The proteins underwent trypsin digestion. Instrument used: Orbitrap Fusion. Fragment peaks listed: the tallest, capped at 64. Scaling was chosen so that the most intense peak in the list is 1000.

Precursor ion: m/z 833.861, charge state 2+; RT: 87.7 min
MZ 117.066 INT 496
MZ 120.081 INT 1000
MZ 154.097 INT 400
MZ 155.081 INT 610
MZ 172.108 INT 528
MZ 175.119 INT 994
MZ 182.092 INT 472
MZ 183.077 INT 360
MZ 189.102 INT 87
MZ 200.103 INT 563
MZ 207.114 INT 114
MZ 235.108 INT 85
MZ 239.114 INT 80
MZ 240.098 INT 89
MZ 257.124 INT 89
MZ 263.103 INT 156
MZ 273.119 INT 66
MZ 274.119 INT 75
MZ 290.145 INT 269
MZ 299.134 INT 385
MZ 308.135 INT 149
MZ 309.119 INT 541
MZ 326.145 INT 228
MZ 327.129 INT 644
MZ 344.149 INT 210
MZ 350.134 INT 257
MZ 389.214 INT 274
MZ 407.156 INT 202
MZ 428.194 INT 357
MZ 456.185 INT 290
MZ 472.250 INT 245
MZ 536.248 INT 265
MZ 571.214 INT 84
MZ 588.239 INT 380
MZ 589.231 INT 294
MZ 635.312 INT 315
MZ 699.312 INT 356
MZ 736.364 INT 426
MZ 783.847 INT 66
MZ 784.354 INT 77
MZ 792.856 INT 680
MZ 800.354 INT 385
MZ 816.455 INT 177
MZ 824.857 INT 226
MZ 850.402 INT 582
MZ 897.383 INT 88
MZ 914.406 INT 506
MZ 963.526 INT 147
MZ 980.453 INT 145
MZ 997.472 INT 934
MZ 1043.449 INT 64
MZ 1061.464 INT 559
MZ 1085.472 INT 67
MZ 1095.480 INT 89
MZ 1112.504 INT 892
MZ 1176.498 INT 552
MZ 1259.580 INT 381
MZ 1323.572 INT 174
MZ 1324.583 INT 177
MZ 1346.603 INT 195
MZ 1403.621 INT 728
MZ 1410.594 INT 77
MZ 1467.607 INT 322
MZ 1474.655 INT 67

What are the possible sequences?
QAGSFDFNTYM(ox)VDR 99%

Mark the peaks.
120.081 imm(F)
175.119 y1
997.472 y8-CH4SO
1112.504 y9-CH4SO
1403.621 y12-CH4SO
327.129 b4-NH3
850.402 y7-CH4SO
200.103 b2
1061.464 y8
1176.498 y9
172.108 a2
914.406 y7
182.092 b2-H2O
736.364 y6-CH4SO
800.354 y6
588.239 b6-H2O
183.077 b2-NH3
699.312 y5
1467.607 y12
635.312 y5-CH4SO
389.214 y3
290.145 y2
536.248 y4
350.134 int. SFD
472.250 y4-CH4SO
326.145 b4-H2O
824.857 parent-H2O++
407.156 int. GSFD
1346.603 y11-CH4SO
1324.583 y10 13C
1323.572 y10
263.103 int. FD
207.114 int. SF-CO
240.098 b3-NH3
257.124 b3
897.383 y7-NH3
235.108 int. SF
239.114 b3-H2O
1410.594 y11
1474.655 y13-CH4SO
273.119 y2-NH3